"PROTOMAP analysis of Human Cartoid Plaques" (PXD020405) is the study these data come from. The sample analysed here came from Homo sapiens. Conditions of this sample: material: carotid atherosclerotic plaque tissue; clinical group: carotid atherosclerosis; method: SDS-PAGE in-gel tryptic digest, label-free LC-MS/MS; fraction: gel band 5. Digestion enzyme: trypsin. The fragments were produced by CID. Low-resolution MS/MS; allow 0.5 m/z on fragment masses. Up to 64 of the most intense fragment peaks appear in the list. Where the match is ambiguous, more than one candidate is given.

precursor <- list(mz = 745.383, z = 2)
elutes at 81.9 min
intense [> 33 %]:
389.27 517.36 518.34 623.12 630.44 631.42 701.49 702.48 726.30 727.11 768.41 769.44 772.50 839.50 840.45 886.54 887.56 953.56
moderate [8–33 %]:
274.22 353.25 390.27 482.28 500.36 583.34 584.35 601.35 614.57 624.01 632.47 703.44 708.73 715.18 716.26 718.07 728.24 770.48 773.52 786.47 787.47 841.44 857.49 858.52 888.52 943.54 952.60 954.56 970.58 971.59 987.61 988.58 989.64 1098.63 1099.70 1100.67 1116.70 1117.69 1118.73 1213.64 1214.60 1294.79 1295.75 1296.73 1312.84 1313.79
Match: (-17.03)-QFLIEIMEINEK
Confidence: 85%
Other candidates: SDQNLQTALELTR picked at isotope +1 5%
Modified residues: cyclisation to pyroglutamate on the N-terminus | Elemental formula: C68H108N14O21S | Share of listed intensity explained: 4% | Cleavages seen: 2 of 11 | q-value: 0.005 | Taxon: Homo sapiens | Precursor neutral mass: 1488.751 Da | Order taken from the database: Q1-E5, I6-E8, I9-K12
Fragment matches (top candidate): 987.61 b8 | 614.57 b5 | 1213.64 y10-H2O